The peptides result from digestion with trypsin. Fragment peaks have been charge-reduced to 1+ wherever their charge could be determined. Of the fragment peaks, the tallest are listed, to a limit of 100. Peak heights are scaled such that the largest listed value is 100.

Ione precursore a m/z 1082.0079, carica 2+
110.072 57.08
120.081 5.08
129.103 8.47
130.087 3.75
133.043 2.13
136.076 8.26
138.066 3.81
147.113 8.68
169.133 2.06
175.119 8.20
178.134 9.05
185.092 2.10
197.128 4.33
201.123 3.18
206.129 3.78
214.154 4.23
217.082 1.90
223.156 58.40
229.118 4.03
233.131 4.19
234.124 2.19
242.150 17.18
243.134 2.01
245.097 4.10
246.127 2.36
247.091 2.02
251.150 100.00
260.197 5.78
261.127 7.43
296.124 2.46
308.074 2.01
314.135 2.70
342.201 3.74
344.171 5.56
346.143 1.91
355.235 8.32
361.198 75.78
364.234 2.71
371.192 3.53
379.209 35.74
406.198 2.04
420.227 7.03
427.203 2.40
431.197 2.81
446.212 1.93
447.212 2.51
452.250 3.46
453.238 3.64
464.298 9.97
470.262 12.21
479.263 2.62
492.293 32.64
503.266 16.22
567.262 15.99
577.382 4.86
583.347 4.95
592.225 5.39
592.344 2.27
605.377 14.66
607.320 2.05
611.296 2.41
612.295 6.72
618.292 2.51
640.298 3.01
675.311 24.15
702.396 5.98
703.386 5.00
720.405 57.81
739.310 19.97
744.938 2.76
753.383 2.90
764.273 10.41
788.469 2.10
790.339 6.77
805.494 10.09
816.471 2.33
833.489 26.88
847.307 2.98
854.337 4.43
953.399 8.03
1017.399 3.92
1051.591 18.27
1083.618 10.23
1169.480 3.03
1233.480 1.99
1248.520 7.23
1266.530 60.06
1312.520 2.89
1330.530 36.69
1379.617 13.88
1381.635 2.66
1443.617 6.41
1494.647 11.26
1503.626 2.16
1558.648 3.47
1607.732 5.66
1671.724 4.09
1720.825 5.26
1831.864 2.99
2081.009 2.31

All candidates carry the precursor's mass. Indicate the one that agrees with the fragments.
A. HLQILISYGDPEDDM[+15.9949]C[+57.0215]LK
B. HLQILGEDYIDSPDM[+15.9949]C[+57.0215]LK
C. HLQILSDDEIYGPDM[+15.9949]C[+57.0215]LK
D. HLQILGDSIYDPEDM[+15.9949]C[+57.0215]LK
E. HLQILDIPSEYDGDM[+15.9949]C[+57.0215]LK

Answer: E

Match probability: 0.99
Identified fragments: y1 = 147.113, y2 = 260.197, y3 = 420.227, y4 = 567.262, y6 = 739.310, y7 = 854.337, y8 = 1017.399, y10 = 1233.480, y11 = 1330.530, y12 = 1443.617, y13 = 1558.648, y14 = 1671.724, b2 = 251.150, b3 = 379.209, b4 = 492.293, b5 = 605.377, b6 = 720.405, b7 = 833.489, y1-H2O = 129.103, y1-NH3 = 130.087, y4-CH4SO = 503.266, y5-CH4SO = 618.292, y6-CH4SO = 675.311, y7-CH4SO = 790.339, y8-CH4SO = 953.399, y10-CH4SO = 1169.480, y11-CH4SO = 1266.530, y11-H2O = 1312.520, y12-CH4SO = 1379.617, y13-CH4SO = 1494.647, y14-CH4SO = 1607.732, b3-H2O = 361.198, b6-H2O = 702.396, a2 = 223.156, a4 = 464.298, a5 = 577.382, a7 = 805.494, int PS = 185.092, int LD-CO = 201.123, int LQ-CO = 214.154, int SE = 217.082, int LD = 229.118, int LQ = 242.150, int PSE-H2O = 296.124, int M[+15.9949]C[+57.0215] = 308.074, int PSE = 314.135, int ILD = 342.201, int LQI = 355.235, int QILD = 470.262, int PSEYD = 592.225, imm(H) = 110.072, imm(C(cam)) = 133.043, imm(Y) = 136.076